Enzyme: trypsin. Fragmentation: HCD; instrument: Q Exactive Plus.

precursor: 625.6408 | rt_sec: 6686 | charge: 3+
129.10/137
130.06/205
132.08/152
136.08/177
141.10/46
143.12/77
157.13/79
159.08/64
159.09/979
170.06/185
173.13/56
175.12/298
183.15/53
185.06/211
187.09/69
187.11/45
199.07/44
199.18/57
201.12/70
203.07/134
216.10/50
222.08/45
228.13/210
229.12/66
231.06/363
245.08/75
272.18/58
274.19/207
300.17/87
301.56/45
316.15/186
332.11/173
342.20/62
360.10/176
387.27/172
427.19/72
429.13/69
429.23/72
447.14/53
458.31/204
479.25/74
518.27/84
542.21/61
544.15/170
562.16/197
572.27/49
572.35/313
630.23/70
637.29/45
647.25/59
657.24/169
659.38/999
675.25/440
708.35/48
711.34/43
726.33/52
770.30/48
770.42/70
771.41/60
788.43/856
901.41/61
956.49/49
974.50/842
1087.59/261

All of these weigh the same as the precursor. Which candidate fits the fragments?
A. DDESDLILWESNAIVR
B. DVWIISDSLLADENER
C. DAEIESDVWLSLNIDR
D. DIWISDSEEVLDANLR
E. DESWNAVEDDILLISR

Candidate A.

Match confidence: 0.99
Fragment annotation: 159.09 imm. W | 175.12 y1 | 201.12 int(DL-28) | 203.07 a2 | 229.12 int(DL) | 231.06 b2 | 245.08 int(DE) | 272.18 int(LW-28) | 274.19 y2 | 300.17 int(LW) | 316.15 int(SDL) | 332.11 a3 | 342.20 int(DLI) | 360.10 b3 | 387.27 y3 | 429.13 b4-18 | 429.23 int(SDLI) | 447.14 b4 | 458.31 y4 | 479.25 y8-17^2+ | 544.15 b5-18 | 562.16 b5 | 572.35 y5 | 647.25 a6 | 657.24 b6-18 | 659.38 y6 | 675.25 b6 | 770.42 y7-18 | 788.43 y7 | 901.41 b8 | 956.49 y8-18 | 974.50 y8 | 1087.59 y9